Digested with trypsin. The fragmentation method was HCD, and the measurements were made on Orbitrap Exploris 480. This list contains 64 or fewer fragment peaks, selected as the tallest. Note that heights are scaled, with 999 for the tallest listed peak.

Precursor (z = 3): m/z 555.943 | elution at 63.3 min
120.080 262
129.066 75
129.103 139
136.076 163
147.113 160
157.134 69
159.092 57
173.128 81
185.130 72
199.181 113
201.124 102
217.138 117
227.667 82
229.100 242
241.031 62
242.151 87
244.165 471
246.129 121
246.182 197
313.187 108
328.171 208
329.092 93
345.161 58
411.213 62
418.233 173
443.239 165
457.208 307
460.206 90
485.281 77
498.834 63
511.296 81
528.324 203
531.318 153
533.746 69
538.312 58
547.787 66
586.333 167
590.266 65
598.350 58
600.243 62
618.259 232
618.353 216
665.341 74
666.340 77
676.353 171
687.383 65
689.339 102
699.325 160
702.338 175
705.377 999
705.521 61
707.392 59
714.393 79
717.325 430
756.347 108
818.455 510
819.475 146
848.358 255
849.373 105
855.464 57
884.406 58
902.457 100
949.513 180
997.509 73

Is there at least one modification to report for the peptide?
Yes, this peptide has carbamidomethylation on C1.

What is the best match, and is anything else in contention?
C[Carbamidomethyl]LASGEVMISSLGDVK [very high]

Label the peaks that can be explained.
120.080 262 n/a
129.066 75 n/a
129.103 139 y1-H2O
136.076 163 n/a
147.113 160 y1
157.134 69 internal LA-CO
159.092 57 n/a
173.128 81 internal IS-CO
185.130 72 internal LA
199.181 113 n/a
201.124 102 internal IS
217.138 117 n/a
227.667 82 n/a
229.100 242 n/a
241.031 62 n/a
242.151 87 n/a
244.165 471 n/a
246.129 121 a2
246.182 197 y2
313.187 108 n/a
328.171 208 n/a
329.092 93 n/a
345.161 58 b3
411.213 62 n/a
418.233 173 y4
443.239 165 n/a
457.208 307 n/a
460.206 90 n/a
485.281 77 n/a
498.834 63 n/a
511.296 81 n/a
528.324 203 n/a
531.318 153 y5
533.746 69 n/a
538.312 58 n/a
547.787 66 n/a
586.333 167 n/a
590.266 65 a6
598.350 58 n/a
600.243 62 b6-H2O
618.259 232 b6
618.353 216 y6
665.341 74 n/a
666.340 77 n/a
676.353 171 n/a
687.383 65 n/a
689.339 102 n/a
699.325 160 b7-H2O
702.338 175 n/a
705.377 999 y7
705.521 61 n/a
707.392 59 n/a
714.393 79 n/a
717.325 430 b7
756.347 108 n/a
818.455 510 y8
819.475 146 n/a
848.358 255 b8
849.373 105 n/a
855.464 57 n/a
884.406 58 n/a
902.457 100 n/a
949.513 180 y9
997.509 73 n/a